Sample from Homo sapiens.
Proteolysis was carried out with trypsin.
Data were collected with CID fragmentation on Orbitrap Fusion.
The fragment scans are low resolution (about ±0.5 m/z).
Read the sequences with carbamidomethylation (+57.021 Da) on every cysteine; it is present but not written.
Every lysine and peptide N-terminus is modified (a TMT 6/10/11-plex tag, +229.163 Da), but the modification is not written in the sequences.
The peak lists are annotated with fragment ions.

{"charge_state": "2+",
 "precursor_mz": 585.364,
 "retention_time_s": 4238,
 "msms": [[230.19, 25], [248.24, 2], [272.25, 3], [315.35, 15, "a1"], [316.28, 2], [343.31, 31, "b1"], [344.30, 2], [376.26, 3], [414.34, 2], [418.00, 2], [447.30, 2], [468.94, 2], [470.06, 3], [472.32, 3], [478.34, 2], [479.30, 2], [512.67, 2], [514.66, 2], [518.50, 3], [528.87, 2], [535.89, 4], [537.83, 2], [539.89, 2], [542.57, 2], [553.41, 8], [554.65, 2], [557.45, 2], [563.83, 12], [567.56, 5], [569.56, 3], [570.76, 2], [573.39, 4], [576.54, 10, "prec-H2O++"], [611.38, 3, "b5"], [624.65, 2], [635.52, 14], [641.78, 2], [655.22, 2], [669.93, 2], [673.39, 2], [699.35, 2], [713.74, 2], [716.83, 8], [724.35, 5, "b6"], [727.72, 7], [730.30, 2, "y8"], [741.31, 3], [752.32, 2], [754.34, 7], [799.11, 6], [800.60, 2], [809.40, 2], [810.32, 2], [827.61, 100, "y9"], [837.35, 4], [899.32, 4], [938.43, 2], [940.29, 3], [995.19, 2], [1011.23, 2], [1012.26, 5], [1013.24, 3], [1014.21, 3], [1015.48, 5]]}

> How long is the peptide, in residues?
10 amino acid residues.

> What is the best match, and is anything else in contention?
* LPGGGILTGR - confident, 99%

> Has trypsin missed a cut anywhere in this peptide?
The peptide contains none.

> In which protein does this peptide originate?
P2X purinoceptor 3 (P2RX3, P56373), residues 127 to 136.